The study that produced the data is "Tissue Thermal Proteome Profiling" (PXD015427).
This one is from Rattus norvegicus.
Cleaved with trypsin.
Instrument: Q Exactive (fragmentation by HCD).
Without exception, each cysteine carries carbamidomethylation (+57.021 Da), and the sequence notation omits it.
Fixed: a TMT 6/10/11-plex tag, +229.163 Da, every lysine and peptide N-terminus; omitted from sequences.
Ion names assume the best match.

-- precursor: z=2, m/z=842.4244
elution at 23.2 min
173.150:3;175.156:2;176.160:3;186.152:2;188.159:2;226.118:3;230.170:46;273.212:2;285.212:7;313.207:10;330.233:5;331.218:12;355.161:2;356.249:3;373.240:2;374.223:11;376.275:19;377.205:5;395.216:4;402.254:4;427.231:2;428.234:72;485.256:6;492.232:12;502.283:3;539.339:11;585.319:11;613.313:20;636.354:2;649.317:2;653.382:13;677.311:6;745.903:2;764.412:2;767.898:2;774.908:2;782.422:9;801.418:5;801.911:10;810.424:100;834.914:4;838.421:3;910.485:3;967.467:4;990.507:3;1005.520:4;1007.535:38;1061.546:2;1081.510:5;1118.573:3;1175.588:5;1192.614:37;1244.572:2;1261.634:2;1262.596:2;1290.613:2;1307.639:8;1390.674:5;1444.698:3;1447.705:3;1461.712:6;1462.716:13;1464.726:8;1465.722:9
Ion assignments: y1 376.275, y2 539.339, y3 653.382, y4 782.422, y5 910.485, y6 1007.535, y8 1192.614, y9 1307.639, b1 377.205, b2 492.232, b4 677.311, y3-NH3 636.354, y4-H2O 764.412, y6-NH3 990.507, y7-NH3 1118.573, y8-NH3 1175.588, y9-NH3 1290.613, b2-CH4SO 428.234, b3-CH4SO 485.256, b4-CH4SO 613.313, b6-CH4SO 838.421, b7-CH4SO 967.467, b8-CH4SO 1081.510, b9-CH4SO 1244.572, a4 649.317, p-CH4SO^2 810.424, int. PQE 355.161, tag ion 230.170
Shortlist: {"M[+15.9949]N[+0.9840]GQPQENYK": "99%"}
Calculated monoisotopic mass: 1682.8340 Da; Bond coverage: 8 of 9; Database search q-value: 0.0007; Measured neutral mass: 1682.834 Da; Order not shown by the fragments: G3-Q4